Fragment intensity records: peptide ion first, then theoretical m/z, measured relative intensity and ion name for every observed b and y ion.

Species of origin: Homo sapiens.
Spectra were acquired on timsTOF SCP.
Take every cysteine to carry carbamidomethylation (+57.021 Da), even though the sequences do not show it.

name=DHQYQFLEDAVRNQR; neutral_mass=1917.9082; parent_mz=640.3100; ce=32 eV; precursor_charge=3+
| m/z | rel. int. | assignment |
| ----- | ----- | ----- |
| 253.093 | 541 | b2 |
| 336.699 | 55 | y5²⁺ |
| 372.217 | 1000 | y6²⁺ |
| 381.152 | 606 | b3 |
| 429.731 | 716 | y7²⁺ |
| 544.215 | 235 | b4 |
| 624.328 | 776 | y10²⁺ |
| 688.357 | 661 | y11²⁺ |
| 743.427 | 355 | y6 |
| 769.889 | 798 | y12²⁺ |
| 819.342 | 191 | b6 |
| 833.918 | 421 | y13²⁺ |
| 1176.496 | 377 | b9 |
END

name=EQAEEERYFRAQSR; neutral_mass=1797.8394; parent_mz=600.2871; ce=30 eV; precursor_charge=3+
| m/z | rel. int. | assignment |
| ----- | ----- | ----- |
| 262.151 | 504 | y2 |
| 390.210 | 1000 | y3 |
| 461.247 | 882 | y4 |
| 464.243 | 1000 | y7²⁺ |
| 542.294 | 866 | y8²⁺ |
| 606.815 | 412 | y9²⁺ |
| 735.858 | 933 | y11²⁺ |
| 812.871 | 681 | b13²⁺ |
| 872.374 | 1000 | b7 |
END

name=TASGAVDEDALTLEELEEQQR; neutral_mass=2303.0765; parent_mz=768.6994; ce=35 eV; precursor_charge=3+
| m/z | rel. int. | assignment |
| ----- | ----- | ----- |
| 303.178 | 1000 | y2 |
| 431.236 | 455 | y3 |
| 487.251 | 622 | b6 |
| 560.279 | 859 | y4 |
| 602.278 | 660 | b7 |
| 689.321 | 808 | y5 |
| 731.321 | 686 | b8 |
| 802.405 | 410 | y6 |
| 846.348 | 346 | b9 |
| 917.385 | 365 | b10 |
| 931.448 | 455 | y7 |
| 1022.987 | 680 | y18²⁺ |
| 1060.491 | 641 | y8 |
| 1131.516 | 353 | b12 |
| 1173.575 | 231 | y9 |
| 1244.600 | 308 | b13 |
END

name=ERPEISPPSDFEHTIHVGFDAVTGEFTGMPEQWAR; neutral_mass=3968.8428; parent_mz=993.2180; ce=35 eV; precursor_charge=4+
| m/z | rel. int. | assignment |
| ----- | ----- | ----- |
| 393.698 | 833 | y6²⁺ |
| 432.235 | 1000 | y3 |
| 560.294 | 190 | y4 |
| 611.787 | 683 | y10²⁺ |
| 704.819 | 889 | y12²⁺ |
| 755.343 | 857 | y13²⁺ |
| 786.389 | 754 | y6 |
| 917.430 | 952 | y7 |
| 974.451 | 580 | y8 |
| 993.500 | 952 | b9 |
| 1075.499 | 643 | y9 |
| 1108.527 | 310 | b10 |
| 1181.559 | 603 | b21²⁺ |
| 1231.093 | 643 | b22²⁺ |
END

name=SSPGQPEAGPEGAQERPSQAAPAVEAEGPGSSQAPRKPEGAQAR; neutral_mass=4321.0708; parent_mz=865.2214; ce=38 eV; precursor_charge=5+
| m/z | rel. int. | assignment |
| ----- | ----- | ----- |
| 457.204 | 786 | b5 |
| 654.860 | 687 | y12²⁺ |
| 698.376 | 511 | y13²⁺ |
| 754.337 | 580 | b8 |
| 770.403 | 847 | y15²⁺ |
| 818.929 | 725 | y16²⁺ |
| 847.440 | 901 | y17²⁺ |
| 881.903 | 1000 | b18²⁺ |
| 911.961 | 176 | y18²⁺ |
| 947.480 | 359 | y19²⁺ |
| 1012.001 | 382 | y20²⁺ |
| 1016.970 | 771 | b21²⁺ |
| 1101.015 | 725 | b23²⁺ |
| 1145.580 | 450 | y23²⁺ |
| 1215.070 | 595 | b25²⁺ |
END

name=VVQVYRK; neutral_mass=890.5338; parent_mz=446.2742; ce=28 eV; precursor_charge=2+
| m/z | rel. int. | assignment |
| ----- | ----- | ----- |
| 303.214 | 142 | y2 |
| 327.203 | 230 | b3 |
| 426.271 | 236 | b4 |
| 466.277 | 415 | y3 |
| 565.346 | 736 | y4 |
| 693.404 | 1000 | y5 |
| 745.436 | 122 | b6 |
| 792.473 | 457 | y6 |
END

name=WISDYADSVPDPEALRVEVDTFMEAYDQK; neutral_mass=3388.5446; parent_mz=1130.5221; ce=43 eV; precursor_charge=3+
| m/z | rel. int. | assignment |
| ----- | ----- | ----- |
| 300.171 | 1000 | b2 |
| 387.203 | 884 | b3 |
| 502.230 | 392 | b4 |
| 553.262 | 360 | y4 |
| 665.293 | 439 | b5 |
| 736.330 | 312 | b6 |
| 738.322 | 201 | y12²⁺ |
| 753.341 | 259 | y6 |
| 851.357 | 175 | b7 |
| 938.389 | 381 | b8 |
| 957.965 | 529 | y16²⁺ |
| 1022.487 | 566 | y17²⁺ |
| 1037.457 | 286 | b9 |
| 1071.015 | 413 | y18²⁺ |
| 1072.021 | 476 | b19²⁺ |
| 1132.498 | 598 | y9 |
| 1177.054 | 180 | y20²⁺ |
| 1249.537 | 228 | b11 |
END

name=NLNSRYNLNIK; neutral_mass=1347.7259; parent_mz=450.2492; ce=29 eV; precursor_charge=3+
| m/z | rel. int. | assignment |
| ----- | ----- | ----- |
| 260.197 | 1000 | y2 |
| 293.159 | 357 | b5²⁺ |
| 374.240 | 432 | y3 |
| 374.690 | 519 | b6²⁺ |
| 488.254 | 432 | b8²⁺ |
| 504.285 | 188 | y8²⁺ |
| 585.310 | 293 | b5 |
| 601.367 | 342 | y5 |
| 748.374 | 549 | b6 |
| 975.501 | 267 | b8 |
END

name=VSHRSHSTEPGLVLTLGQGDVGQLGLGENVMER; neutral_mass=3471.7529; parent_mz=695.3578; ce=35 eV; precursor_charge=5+
| m/z | rel. int. | assignment |
| ----- | ----- | ----- |
| 304.162 | 705 | y2 |
| 324.167 | 409 | b3 |
| 417.692 | 784 | y7²⁺ |
| 435.202 | 511 | y3 |
| 474.234 | 540 | y8²⁺ |
| 502.745 | 517 | y9²⁺ |
| 511.244 | 1000 | b9²⁺ |
| 534.270 | 528 | y4 |
| 588.281 | 483 | b11²⁺ |
| 623.316 | 375 | y11²⁺ |
| 644.823 | 602 | b12²⁺ |
| 648.313 | 557 | y5 |
| 694.357 | 1000 | b13²⁺ |
| 704.359 | 727 | b6 |
| 750.900 | 665 | b14²⁺ |
| 777.356 | 528 | y6 |
| 801.423 | 455 | b15²⁺ |
| 834.377 | 403 | y7 |
| 851.415 | 534 | y16²⁺ |
| 857.965 | 568 | b16²⁺ |
| 879.926 | 466 | y17²⁺ |
| 947.461 | 273 | y8 |
| 1004.483 | 381 | y9 |
| 1021.481 | 301 | b9 |
| 1302.647 | 216 | y12 |
| 1401.715 | 256 | y13 |
END

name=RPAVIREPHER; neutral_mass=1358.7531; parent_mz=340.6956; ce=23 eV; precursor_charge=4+
| m/z | rel. int. | assignment |
| ----- | ----- | ----- |
| 304.162 | 845 | y2 |
| 325.198 | 1000 | b3 |
| 441.220 | 485 | y3 |
| 468.754 | 602 | y7²⁺ |
| 537.351 | 650 | b5 |
| 538.273 | 495 | y4 |
| 602.333 | 757 | y10²⁺ |
| 667.316 | 602 | y5 |
END